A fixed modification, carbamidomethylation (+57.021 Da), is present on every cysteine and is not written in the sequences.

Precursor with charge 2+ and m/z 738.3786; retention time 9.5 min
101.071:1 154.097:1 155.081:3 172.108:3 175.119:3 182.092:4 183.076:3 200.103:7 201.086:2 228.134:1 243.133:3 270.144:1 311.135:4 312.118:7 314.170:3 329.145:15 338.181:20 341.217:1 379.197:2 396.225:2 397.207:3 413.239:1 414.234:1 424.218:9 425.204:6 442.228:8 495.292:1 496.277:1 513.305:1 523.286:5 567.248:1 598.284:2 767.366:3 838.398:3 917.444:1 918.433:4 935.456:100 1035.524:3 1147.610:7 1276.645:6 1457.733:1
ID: QAELVPATVNDYR
Est. probability: 0.99
Modified residues: none | Explained intensity: 91% | Bond coverage: 9 of 12
Peak labels: 935.456 y8+; 338.181 y2+; 329.145 b3+; 424.218 b4-H2O+; 442.228 b4+; 312.118 b3-NH3+; 200.103 b2+; 1147.610 y10+; 1276.645 y11+; 425.204 b4-NH3+; 523.286 b5-H2O+; 311.135 b3-H2O+; 918.433 y8-NH3+; 182.092 b2-H2O+; 172.108 a2+; 838.398 y7+; 183.076 b2-NH3+; 243.133 EL internal; 314.170 AEL internal; 767.366 y6+; 175.119 y1+; 201.086 AE internal; 598.284 PATVND internal; 917.444 y8-H2O+; 101.071 a1+; 414.234 a4+; 270.144 PAT internal; 567.248 y4+; 413.239 AELV internal

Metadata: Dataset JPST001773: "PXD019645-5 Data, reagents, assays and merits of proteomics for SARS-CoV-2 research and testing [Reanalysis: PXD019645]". The protease used was trypsin. MS/MS acquired on Orbitrap Fusion Lumos.